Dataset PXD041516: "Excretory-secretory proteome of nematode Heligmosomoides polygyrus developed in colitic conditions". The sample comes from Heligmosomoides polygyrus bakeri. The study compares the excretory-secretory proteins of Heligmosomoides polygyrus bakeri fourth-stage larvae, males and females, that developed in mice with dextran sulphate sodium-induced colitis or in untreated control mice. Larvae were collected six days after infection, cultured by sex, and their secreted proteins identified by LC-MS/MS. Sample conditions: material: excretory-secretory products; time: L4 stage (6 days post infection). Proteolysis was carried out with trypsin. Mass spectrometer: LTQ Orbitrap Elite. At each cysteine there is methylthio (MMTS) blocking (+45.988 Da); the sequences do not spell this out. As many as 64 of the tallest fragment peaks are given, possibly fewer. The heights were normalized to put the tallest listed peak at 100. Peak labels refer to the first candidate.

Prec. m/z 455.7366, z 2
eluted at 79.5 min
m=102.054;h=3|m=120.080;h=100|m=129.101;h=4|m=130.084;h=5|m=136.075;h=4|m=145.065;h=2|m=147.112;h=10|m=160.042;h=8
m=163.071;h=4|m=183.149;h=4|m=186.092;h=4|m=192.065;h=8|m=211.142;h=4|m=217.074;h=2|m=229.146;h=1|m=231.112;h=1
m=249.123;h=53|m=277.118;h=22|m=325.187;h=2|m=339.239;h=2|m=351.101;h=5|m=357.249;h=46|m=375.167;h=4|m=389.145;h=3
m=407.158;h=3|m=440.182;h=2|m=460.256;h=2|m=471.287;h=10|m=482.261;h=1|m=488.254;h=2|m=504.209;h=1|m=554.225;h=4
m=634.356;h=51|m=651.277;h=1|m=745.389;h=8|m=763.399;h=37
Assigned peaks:
102.054	immonium E
120.080	immonium F
129.101	y1-H2O
136.075	immonium Y
147.112	y1
183.149	internal PL-CO
211.142	internal PL
249.123	a2
277.118	b2
325.187	internal NPL
339.239	y3-H2O
357.249	y3
375.167	internal YNP
389.145	internal EYN-H2O
407.158	internal EYN
440.182	b3
471.287	y4
488.254	internal YNPL
504.209	internal EYNP
554.225	b4
634.356	y5
651.277	b5
745.389	y6-H2O
763.399	y6
Leading candidate: FEYNPLK (99%)
Elemental formula: C44H63N9O12 | Calculated monoisotopic mass: 909.4596 Da | Matched intensity: 90% | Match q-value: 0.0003 | Species: Heligmosomoides polygyrus